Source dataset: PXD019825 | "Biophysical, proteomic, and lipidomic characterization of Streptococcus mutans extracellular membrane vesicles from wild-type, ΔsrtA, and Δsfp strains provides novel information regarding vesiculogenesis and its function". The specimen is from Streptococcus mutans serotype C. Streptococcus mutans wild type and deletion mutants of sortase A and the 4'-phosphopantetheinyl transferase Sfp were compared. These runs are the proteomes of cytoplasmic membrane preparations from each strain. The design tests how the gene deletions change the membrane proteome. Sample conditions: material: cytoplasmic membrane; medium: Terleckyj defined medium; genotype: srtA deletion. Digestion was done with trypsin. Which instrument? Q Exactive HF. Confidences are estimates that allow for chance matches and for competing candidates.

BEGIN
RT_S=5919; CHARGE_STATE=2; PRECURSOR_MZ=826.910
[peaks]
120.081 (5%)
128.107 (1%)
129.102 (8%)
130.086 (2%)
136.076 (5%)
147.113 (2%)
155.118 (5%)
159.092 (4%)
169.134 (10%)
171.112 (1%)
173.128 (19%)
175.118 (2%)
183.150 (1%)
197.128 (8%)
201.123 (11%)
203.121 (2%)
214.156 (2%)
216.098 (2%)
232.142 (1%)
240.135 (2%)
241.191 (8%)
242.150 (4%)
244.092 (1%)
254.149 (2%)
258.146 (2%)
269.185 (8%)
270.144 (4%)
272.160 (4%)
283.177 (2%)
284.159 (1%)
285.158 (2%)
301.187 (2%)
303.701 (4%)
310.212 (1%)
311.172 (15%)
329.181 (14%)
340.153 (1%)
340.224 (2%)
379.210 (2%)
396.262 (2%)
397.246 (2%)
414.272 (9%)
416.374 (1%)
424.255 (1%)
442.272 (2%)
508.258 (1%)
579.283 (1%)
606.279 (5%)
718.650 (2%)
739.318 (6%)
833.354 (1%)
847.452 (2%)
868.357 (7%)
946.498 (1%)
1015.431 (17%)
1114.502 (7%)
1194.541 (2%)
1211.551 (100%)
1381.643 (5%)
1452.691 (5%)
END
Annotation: {"y1 +R": 175.118, "y2 +G": 232.142, "y3 +F": 379.210, "y4 +E": 508.258, "y5 +A": 579.283, "y6 +C[Carbamidomethyl]": 739.318, "y7 +E": 868.357, "y8 +F": 1015.431, "y9 +V": 1114.502, "y10 +P": 1211.551, "y10^2": 606.279, "y12 +GL": 1381.643, "y13 +A": 1452.691, "b2 +SI": 201.123, "b3 +A": 272.160, "b4 +G": 329.181, "b5 +L": 442.272, "y10-NH3": 1194.541, "b3-H2O": 254.149, "b4-H2O": 311.172, "b5-H2O": 424.255, "a2": 173.128, "a4": 301.187, "a5": 414.272, "int. PV-CO": 169.134, "int. GL": 171.112, "int. PV": 197.128, "int. IAG": 242.150, "int. LPV": 310.212, "immonium F": 120.081}
Possible sequences:
- SIAGLPVFEC[Carbamidomethyl]AEFGR | secure, 99%
Molecular formula: C74H113N19O22S
Intensity explained: 77%
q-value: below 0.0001
From protein: ATP-binding protein (SMU_683, Q8DV33)
Species: Streptococcus mutans